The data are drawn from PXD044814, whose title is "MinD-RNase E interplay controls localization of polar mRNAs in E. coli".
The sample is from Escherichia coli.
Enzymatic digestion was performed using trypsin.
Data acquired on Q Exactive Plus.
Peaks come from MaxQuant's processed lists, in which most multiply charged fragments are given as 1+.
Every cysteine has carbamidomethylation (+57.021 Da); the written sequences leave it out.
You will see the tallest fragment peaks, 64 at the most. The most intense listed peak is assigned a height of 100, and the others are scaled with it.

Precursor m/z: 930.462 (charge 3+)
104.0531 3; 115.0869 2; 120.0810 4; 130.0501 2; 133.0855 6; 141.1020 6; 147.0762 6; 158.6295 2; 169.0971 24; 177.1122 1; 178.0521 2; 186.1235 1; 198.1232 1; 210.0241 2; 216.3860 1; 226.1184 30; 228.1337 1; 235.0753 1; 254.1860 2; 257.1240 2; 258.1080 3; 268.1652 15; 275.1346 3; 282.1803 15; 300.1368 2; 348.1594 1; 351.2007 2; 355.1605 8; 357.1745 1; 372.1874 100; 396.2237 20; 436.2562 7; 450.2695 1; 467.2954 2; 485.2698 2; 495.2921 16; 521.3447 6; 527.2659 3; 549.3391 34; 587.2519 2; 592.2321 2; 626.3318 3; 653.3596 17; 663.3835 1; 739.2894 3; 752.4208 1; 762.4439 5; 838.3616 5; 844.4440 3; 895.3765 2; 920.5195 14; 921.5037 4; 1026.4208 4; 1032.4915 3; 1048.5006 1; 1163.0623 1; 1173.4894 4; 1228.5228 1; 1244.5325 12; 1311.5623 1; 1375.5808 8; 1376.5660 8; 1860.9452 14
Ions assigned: 147.0762 y1 +Q, 275.1346 y2 +Q, 372.1874 y3 +P, 485.2698 y4 +I, 653.3596 y6 +PA, 752.4208 y7 +V, 920.5195 y9 +PA, 235.0753 b2 +M(+15.99)S, 348.1594 b3 +L, 592.2321 b5 +ED, 739.2894 b6 +F, 838.3616 b7 +V, 895.3765 b8 +G, 1026.4208 b9 +M, 1173.4894 b10 +F, 1244.5325 b11 +A, 1375.5808 b12 +M, 130.0501 y1-NH3, 257.1240 y2-H2O, 258.1080 y2-NH3, 355.1605 y3-NH3, 141.1020 PA-CO internal, 169.0971 PA internal, 198.1232 PQ-CO internal, 226.1184 PQ internal, 228.1337 LN internal, 268.1652 VPA internal, 282.1803 PAL internal, 300.1368 AMP internal, 396.2237 PALN internal, 436.2562 PAVPA internal, 495.2921 PALNV internal, 549.3391 PAVPAI internal, 104.0531 Imm-M, 120.0810 Imm-F
Leading candidate: M(+15.99)SLEDFVGMFAMPALNVPAVPAIPQQ - 0.99
Formula: C126H197N29O36S3 | Calculated monoisotopic mass: 2788.3638 Da | Intensity explained: 82% | Bond coverage: 17 of 25 | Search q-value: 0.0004 | Source protein: Protein YdgA (ydgA, P77804) | Location: 477-502 | Residues the ladder does not order: M1-S2, E4-D5, P13-V17, P18-A19, P21-A22